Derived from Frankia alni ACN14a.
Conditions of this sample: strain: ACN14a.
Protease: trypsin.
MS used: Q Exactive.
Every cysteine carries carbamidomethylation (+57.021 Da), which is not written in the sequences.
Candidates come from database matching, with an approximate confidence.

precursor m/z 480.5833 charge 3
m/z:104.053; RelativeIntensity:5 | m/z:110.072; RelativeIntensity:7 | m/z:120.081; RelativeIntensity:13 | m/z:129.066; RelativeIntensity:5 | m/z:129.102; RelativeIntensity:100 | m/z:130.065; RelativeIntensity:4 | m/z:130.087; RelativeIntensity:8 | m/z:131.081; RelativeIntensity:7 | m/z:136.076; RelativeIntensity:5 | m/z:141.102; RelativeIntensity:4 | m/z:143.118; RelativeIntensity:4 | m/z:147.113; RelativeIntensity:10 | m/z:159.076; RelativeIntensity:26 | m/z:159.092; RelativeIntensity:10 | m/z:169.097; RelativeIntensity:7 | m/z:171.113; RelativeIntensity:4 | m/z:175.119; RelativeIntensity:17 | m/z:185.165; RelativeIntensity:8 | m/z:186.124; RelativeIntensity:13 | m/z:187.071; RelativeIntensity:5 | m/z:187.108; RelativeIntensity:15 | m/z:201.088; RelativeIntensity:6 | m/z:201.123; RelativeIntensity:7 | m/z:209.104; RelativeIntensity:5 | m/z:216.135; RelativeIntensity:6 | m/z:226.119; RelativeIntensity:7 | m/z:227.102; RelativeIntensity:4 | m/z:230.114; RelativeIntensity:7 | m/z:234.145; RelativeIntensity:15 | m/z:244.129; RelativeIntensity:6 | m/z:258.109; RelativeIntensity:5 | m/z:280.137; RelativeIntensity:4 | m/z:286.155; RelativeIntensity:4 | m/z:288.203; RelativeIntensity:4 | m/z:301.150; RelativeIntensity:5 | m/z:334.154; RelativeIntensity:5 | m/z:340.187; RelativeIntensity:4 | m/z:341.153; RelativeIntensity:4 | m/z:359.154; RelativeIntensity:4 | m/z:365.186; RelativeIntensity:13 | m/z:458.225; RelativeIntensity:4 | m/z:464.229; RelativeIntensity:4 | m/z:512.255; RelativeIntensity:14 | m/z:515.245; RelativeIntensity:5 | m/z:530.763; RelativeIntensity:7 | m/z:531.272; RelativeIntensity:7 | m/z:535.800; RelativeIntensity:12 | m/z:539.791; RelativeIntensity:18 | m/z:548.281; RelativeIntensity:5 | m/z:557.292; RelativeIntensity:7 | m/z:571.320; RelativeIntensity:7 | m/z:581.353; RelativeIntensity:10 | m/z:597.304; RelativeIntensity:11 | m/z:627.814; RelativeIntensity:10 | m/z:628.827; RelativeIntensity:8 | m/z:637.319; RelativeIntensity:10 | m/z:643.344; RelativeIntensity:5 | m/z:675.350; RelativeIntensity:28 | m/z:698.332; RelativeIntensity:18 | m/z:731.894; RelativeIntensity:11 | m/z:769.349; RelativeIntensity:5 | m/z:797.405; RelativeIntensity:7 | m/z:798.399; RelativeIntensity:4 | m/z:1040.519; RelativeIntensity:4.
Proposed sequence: GKDVDKVWFMSK (prob. 0.99)
Molecular formula: C66H102N16O18S; Mass error: +0.1 ppm; Matched intensity: 45%; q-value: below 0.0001; From protein: Transport associated protein (FRAAL6074, Q0RCX6); Protein positions: 362-373; Observed mass: 1438.728 Da
Labelled peaks: y1 147.113; y2 234.145; y3 365.186; y4 512.255; y5 698.332; y6 797.405; y8 1040.519; y10++ 627.814; b2 186.124; b3 301.150; b5 515.245; b6 643.344; y1-H2O 129.102; y1-NH3 130.087; y2-H2O 216.135; y5-NH3++ 341.153; b2-NH3 169.097; internal KDVD 458.225; imm M 104.053; imm F 120.081; imm W 159.092